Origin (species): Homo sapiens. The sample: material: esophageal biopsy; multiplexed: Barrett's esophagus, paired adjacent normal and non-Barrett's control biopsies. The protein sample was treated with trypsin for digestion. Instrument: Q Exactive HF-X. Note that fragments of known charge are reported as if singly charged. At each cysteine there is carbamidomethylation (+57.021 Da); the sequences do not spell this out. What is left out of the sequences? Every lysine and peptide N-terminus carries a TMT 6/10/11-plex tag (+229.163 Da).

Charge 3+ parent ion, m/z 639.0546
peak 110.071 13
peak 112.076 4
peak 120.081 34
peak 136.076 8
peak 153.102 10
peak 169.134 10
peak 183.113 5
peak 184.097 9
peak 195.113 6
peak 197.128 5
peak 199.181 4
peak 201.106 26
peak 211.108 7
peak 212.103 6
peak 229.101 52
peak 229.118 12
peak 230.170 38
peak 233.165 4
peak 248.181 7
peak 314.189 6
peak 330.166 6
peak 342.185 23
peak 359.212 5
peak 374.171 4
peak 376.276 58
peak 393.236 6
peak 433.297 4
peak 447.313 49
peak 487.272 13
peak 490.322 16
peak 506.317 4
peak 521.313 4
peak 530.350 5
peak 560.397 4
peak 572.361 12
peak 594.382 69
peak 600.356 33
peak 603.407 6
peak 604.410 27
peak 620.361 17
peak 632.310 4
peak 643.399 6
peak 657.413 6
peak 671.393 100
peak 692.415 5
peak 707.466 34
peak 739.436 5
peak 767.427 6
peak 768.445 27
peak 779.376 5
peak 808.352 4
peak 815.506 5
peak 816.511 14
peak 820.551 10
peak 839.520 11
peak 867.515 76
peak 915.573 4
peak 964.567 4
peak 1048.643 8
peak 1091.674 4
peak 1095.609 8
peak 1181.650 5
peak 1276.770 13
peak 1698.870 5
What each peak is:
m/z 671.393: b5
m/z 867.515: b7
m/z 594.382: y3
m/z 376.276: y1
m/z 229.101: int(PM)
m/z 447.313: y2
m/z 230.170: whole tag
m/z 707.466: y4
m/z 120.081: F immonium
m/z 600.356: b4
m/z 768.445: b6
m/z 201.106: int(PM-CO)
m/z 342.185: int(PMI)
m/z 487.272: b3
m/z 572.361: a4
m/z 839.520: a7
m/z 820.551: y5
m/z 169.134: int(PV-CO)
m/z 1095.609: b9
m/z 1048.643: y7
m/z 643.399: a5
m/z 359.212: b1
m/z 197.128: int(PV)
m/z 964.567: b8
Ranking: {"EAGLAPVPMIIFAK": 0.99}
Elemental formula: C85[13C]8H153N17[15N]2O21S | Backbone bonds with an ion: 12 of 13 | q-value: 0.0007 | Protein: Uroporphyrinogen decarboxylase (UROD, P06132) | Location: 250-263 | Taxon: Homo sapiens | Residues the ladder does not order: A2-G3